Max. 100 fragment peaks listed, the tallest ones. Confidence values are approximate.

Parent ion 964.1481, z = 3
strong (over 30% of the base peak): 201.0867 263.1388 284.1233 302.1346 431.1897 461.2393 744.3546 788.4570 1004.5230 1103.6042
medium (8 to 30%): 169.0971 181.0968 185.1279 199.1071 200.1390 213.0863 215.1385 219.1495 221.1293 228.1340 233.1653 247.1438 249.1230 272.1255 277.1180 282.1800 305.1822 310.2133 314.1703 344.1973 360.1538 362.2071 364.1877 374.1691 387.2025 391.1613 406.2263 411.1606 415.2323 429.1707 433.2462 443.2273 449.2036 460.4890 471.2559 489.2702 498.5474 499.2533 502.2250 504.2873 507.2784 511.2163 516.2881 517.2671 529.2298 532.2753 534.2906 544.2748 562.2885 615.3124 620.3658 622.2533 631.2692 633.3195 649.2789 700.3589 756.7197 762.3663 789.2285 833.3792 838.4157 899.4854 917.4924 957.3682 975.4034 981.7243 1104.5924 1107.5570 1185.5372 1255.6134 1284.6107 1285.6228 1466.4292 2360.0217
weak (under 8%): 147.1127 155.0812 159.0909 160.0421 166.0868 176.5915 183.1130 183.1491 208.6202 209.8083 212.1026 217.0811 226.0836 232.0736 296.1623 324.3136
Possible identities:
  SGGSGTPNSETPIVFENIVSEPALTTGTK	90%
PTMs: none | Organism: Madurella mycetomatis | Measured neutral mass: 2889.422 Da | Residues whose order the peaks leave open: S1-T11, P12-I13, F15-I18, P22-A23, G27-T28
Labelled peaks: y1 +K at 147.11, y3 +GT at 305.18, y4 +T at 406.23, y5 +T at 507.28, y6 +L at 620.37, y8 +PA at 788.46, y9 +E at 917.49, y10 +S at 1004.52, y11 +V at 1103.60, b11 at 975.40, b13 +PI at 1185.54, b14 +V at 1284.61, y5-H2O at 489.27, y9-H2O at 899.49, b6-H2O at 429.17

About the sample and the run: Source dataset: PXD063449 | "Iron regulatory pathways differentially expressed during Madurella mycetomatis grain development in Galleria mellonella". Sample from Madurella mycetomatis. Conditions of this sample: strain: MM55; material: mycelia; treatment: iron limitation; time: 7 days; medium: iron-deplete yeast nitrogen base with glucose and glutamine, pH 6.5; extract: SDS lysate, FASP tryptic digest. The proteins had been digested by trypsin. Precursors were fragmented using HCD; instrument: Q Exactive.